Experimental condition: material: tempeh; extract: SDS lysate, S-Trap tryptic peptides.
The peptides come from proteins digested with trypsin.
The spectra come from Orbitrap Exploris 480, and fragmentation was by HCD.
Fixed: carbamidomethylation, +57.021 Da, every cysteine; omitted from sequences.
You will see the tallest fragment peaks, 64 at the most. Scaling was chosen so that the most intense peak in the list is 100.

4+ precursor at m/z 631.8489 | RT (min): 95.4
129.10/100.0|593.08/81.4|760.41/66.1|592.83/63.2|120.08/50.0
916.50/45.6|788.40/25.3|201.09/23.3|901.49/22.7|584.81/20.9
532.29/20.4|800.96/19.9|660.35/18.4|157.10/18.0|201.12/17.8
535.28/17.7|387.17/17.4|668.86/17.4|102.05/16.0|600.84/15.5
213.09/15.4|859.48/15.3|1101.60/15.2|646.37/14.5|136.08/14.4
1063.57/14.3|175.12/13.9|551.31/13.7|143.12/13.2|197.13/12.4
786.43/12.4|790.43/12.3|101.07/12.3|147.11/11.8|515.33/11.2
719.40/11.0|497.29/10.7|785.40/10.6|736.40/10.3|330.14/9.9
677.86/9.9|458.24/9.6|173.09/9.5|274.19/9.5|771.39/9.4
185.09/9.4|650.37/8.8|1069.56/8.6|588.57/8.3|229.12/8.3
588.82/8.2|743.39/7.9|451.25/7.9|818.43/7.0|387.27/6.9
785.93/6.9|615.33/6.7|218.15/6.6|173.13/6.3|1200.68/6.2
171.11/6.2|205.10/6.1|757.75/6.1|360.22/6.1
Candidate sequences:
  GVPDLSKLTNAEVVSLLQYHAAAK, near certain, 99%
Elemental formula: C113H186N30O35; Calculated monoisotopic mass: 2523.3697 Da; Mass error: -1.3 ppm; Bonds covered: 13 of 23; Precursor neutral mass: 2523.366 Da
Ions assigned: imm(Q) = 101.07, imm(E) = 102.05, a(2) = 129.10, imm(Y) = 136.08, y(1) = 147.11, b(2) = 157.10, y(2)-NH3 = 201.12, y(2) = 218.15, y(4) = 360.22, y(8)++ = 451.25, y(5) = 497.29, y(10)++ = 551.31, y(22)++++ = 592.83, y(22)++++ isotope = 593.08, y(11)++ = 600.84, y(12)++ = 650.37, y(6) = 660.35, y(20)+++ = 719.40, y(21)+++ = 757.75, y(7)-NH3 = 771.39, y(7) = 788.40, y(8) = 901.49, y(10) = 1101.60, y(11) = 1200.68